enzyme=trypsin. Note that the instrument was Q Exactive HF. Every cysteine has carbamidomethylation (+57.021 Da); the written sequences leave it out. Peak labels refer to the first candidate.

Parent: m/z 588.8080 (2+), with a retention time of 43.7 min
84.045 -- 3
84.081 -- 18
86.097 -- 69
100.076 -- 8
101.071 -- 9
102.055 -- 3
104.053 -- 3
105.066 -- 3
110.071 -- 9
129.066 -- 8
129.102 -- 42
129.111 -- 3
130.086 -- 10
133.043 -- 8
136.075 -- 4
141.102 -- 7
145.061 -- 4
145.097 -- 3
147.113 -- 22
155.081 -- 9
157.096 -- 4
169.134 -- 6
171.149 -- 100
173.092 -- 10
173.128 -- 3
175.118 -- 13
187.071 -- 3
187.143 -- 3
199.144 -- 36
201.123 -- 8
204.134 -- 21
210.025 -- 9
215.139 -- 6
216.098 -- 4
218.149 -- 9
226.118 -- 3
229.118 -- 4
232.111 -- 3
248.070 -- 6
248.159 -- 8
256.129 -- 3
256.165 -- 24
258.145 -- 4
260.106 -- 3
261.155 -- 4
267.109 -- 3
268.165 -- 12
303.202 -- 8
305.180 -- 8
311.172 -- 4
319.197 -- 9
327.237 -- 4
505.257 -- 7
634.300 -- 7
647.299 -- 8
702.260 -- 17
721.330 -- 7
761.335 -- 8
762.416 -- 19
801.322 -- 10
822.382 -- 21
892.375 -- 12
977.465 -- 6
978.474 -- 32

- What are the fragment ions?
  y1 +K: 147.113
y2 +A: 218.149
y3 +T: 319.197
y5 +GE: 505.257
y6 +E: 634.300
y7 +S: 721.330
y8 +T: 822.382
y10 +GV: 978.474
b2 +VV: 199.144
b3 +G: 256.165
y1-18: 129.102
y1-17: 130.086
y2-17: 201.123
a2: 171.149
internal GVT: 258.145
immonium E-18: 84.045
immonium K-17: 84.081
immonium E: 102.055

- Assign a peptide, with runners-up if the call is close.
  VVGVTSEGETAK (0.99)

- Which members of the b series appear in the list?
  b2 and b3.

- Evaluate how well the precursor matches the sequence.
  The calculated m/z is 588.8090, so the error is -1.6 ppm.

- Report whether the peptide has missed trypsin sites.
  Missed cleavages: none.